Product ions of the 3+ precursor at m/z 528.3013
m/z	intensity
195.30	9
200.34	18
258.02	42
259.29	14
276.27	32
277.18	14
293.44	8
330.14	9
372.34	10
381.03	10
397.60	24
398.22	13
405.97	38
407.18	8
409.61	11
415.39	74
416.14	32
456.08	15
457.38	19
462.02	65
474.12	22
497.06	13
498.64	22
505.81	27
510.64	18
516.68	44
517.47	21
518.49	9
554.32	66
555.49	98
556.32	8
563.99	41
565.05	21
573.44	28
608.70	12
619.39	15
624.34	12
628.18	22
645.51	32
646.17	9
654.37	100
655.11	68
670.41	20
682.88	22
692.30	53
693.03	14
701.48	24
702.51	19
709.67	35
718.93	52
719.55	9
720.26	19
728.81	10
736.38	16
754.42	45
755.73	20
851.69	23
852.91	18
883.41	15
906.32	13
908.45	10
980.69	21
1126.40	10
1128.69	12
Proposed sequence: AEKKPAEKKPAEEK (almost certain)
Modified residues: none
Molecular formula: C69H119N19O23
Mass error: +6.0 ppm
Bond coverage: 8 of 13
Measured neutral mass: 1581.882 Da
Residues whose order the peaks leave open: A1-E2, P5-E7, P10-E12
Fragment ions:
  654.37 b12²⁺
  415.39 y7²⁺
  554.32 b5 or b10²⁺
  462.02 y12³⁺
  692.30 y12²⁺
  718.93 b13²⁺
  754.42 b7
  563.99 y10²⁺
  276.27 y2
  645.51 b12-H2O²⁺
  573.44 y5
  505.81 b9²⁺
  701.48 y6
  628.18 y11²⁺
  457.38 b4
  259.29 y2-NH3
  497.06 b9-H2O²⁺

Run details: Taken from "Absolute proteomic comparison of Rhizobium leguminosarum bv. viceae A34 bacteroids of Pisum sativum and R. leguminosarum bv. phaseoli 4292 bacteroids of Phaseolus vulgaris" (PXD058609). Experimental condition: material: root nodule bacteroids. Enzymatic digestion was performed using trypsin. Instrument and fragmentation method: LTQ Orbitrap, CID. The fragment scans are low resolution (about ±0.5 m/z).